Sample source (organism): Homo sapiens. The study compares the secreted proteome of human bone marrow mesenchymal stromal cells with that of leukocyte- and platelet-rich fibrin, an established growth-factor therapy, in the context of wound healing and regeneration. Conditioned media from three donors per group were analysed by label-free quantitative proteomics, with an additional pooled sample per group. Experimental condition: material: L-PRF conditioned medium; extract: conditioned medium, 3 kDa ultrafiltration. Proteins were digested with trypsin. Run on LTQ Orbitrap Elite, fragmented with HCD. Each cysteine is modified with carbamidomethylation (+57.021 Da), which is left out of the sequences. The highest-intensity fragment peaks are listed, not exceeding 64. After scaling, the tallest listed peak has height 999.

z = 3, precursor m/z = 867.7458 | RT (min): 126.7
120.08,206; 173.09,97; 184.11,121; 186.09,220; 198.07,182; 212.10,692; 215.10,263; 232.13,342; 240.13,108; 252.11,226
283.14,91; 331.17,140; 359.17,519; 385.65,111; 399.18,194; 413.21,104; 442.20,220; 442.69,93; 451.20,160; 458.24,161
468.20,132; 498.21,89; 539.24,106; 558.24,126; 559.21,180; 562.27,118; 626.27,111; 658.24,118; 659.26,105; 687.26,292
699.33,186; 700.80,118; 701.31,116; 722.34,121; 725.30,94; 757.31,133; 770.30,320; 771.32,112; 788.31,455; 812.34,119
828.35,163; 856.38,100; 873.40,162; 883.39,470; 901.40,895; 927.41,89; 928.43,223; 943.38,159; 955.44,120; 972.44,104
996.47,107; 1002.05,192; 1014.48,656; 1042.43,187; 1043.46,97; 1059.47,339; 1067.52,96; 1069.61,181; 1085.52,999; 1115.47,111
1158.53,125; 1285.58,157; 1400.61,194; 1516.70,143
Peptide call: GGHFCGATLIAPNFVMSAAHCVANV - confident, 99%
Modified residues: only the fixed ones | Formula: C113H173N33O32S3 | Calculated monoisotopic mass: 2600.2087 Da | Mass error: +2.7 ppm | Explained intensity: 74% | Bonds covered: 14 of 24 | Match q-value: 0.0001 | Species: Homo sapiens | Measured neutral mass: 2600.216 Da | Residues whose order the peaks leave open: G1-H3, G6-A7, P12-F14, S17-A19, C21-A23, N24-V25
Peak annotations: [(120.08, "imm(F)"), (173.09, "int(AT)"), (184.11, "int(PN-CO)"), (186.09, "int(AN)"), (212.10, "int(PN)"), (215.10, "y2-NH3+"), (232.13, "y2+"), (252.11, "b3+"), (283.14, "int(APN)"), (359.17, "int(PNF)"), (385.65, "b8-H2O++"), (399.18, "b4+"), (442.20, "b9-H2O++"), (451.20, "b9++"), (458.24, "int(PNFV)"), (468.20, "int(AHCV)"), (559.21, "b5+"), (562.27, "y5+"), (687.26, "b7+"), (699.33, "y6+"), (701.31, "y13-H2O++"), (722.34, "b14++"), (770.30, "b8-H2O+"), (788.31, "b8+"), (873.40, "a9+"), (883.39, "b9-H2O+"), (901.40, "b9+"), (928.43, "y9+"), (996.47, "b10-H2O+"), (1014.48, "b10+"), (1042.43, "y10-NH3+"), (1059.47, "y10+"), (1067.52, "b11-H2O+"), (1085.52, "b11+"), (1158.53, "y11+"), (1516.70, "y14+")]